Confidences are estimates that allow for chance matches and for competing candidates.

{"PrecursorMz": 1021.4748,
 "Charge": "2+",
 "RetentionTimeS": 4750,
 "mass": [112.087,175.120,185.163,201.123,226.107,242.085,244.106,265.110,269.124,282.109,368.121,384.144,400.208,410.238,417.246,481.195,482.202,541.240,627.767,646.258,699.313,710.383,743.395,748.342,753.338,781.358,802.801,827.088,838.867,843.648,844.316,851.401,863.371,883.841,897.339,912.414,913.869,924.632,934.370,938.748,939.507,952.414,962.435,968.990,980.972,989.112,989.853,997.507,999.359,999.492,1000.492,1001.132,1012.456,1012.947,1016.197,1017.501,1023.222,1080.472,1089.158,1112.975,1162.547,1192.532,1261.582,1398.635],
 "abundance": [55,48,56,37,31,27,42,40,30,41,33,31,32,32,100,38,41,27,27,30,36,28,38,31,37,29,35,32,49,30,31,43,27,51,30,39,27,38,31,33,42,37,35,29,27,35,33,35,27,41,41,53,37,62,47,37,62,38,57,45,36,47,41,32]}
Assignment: AFFDYHDALVDDTDLER - 90%
Formula: C91H128N22O32; Intensity explained: 25%; Source protein: Alkylhydroperoxidase (HFX_1239, I3R3Z2); Species: Haloferax mediterranei; Precursor neutral mass: 2040.935 Da; Order taken from the database: A1-F2, D7-L9, D12-D14, L15-E16
Peak labels: 175.120 y(1) +R, 417.246 y(3) +LE, 748.342 y(6) +DTD, 863.371 y(7) +D, 962.435 y(8) +V, 1261.582 y(11) +DAL, 1398.635 y(12) +H, 781.358 y(13)^2 +Y, 838.867 y(14)^2 +D, 912.414 y(15)^2 +F, 1080.472 b(9), 1012.456 precursor-H2O^2, 1012.947 precursor-NH3^2, 112.087 imm(R-NH3)

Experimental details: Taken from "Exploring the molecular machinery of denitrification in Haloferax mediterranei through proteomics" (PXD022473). The sample was obtained from Haloferax mediterranei ATCC 33500. Conditions of this sample: strain: R-4 (ATCC 33500); material: membrane fraction (detergent micelles); genotype: wild type; treatment: anaerobic with 50 mM nitrate (denitrifying); time: 6 days anaerobic incubation; medium: 20% salt water with 0.5% yeast extract; extract: Triton X-100 solubilised membrane proteins; method: reversed-phase peptide LC, positive ESI QTOF, Auto MS/MS. Proteins were digested with trypsin. How were the ions fragmented? By CID.